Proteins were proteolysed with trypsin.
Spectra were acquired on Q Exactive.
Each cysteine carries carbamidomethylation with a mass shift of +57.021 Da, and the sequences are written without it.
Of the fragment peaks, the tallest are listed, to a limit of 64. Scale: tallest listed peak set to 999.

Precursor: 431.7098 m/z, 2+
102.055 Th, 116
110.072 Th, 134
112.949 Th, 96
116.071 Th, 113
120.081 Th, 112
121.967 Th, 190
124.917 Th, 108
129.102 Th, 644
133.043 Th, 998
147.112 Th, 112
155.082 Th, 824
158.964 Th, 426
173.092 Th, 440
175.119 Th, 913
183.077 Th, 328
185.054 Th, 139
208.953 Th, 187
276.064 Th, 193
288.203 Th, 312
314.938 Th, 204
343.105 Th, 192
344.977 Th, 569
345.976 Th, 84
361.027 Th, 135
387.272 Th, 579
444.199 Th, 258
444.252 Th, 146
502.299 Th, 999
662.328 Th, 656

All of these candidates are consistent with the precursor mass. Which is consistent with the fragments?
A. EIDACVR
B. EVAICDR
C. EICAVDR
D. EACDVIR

D fits best. The b and y ions that match come to 1 for A, 1 for B, 1 for C and 5 for D.

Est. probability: 99%
Matched peaks:
mz,ion
502.30,y(4)
133.04,imm(C(cam))
175.12,y(1)
662.33,y(5)
387.27,y(3)
173.09,a(2)
183.08,b(2)-H2O
288.20,y(2)
276.06,internal CD
343.11,b(3)-H2O
102.06,a(1)